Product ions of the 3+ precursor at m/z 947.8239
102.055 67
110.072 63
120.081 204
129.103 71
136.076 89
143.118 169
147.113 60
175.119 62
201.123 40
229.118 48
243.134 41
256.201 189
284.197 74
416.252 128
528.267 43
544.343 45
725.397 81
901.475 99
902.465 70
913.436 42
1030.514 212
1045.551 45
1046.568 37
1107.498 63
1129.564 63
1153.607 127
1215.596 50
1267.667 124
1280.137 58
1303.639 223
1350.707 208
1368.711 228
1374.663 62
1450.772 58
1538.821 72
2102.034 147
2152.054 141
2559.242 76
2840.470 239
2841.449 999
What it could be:
* [Carbamidomethyl]-LLEDVLHYINTVASSVEGNADKPTAK 55%
Measured neutral mass: 2840.450 Da
Annotation: 102.055 immonium E; 110.072 immonium H; 129.103 y1-H2O; 136.076 immonium Y; 143.118 a1; 147.113 y1; 201.123 y2-NH3; 229.118 VE internal; 243.134 LE internal; 256.201 a2; 284.197 b2; 416.252 y4; 528.267 b4; 544.343 y5; 725.397 b12-H2O²⁺; 901.475 y9; 1030.514 y10; 1129.564 y11; 1153.607 b9; 1267.667 b10; 1303.639 y13; 1350.707 b11-H2O; 1368.711 b11; 1374.663 y14; 1450.772 b12-NH3; 1538.821 b13; 2102.034 y20; 2841.449 parent

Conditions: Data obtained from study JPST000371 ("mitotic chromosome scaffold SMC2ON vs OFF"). Material from Gallus gallus was analysed. The sample: material: mitotic chromosome scaffold; silac mix: SMC2 on versus SMC2 off. The proteins underwent trypsin digestion. MS used: LTQ Orbitrap Velos.